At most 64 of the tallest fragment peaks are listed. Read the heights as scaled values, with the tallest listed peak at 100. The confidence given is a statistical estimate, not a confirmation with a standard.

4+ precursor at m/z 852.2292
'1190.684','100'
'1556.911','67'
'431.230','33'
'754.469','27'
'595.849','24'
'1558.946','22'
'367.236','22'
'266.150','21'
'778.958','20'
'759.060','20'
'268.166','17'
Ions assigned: 1190.68 = y10 | 595.85 = y10++ | 1556.91 = y14 | 778.96 = y14++ | 268.17 = int(PVA) | 431.23 = int(PSVF)
First choice: NTPC[Carbamidomethyl]PVSQPILIPSVFVPVAVPEPIPEKPKR
Probability: 0.60

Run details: This sample is of Caenorhabditis elegans origin. Sample details: material: whole animals, neuronal proteins labelled by TurboID; genotype: pan-neuronal pkc-1(A160E) gain of function; pan-neuronal TurboID; time: young adult; extract: streptavidin-enriched proteins, total peptides. Protease: trypsin. Precursors were fragmented using HCD; instrument: Q Exactive HF.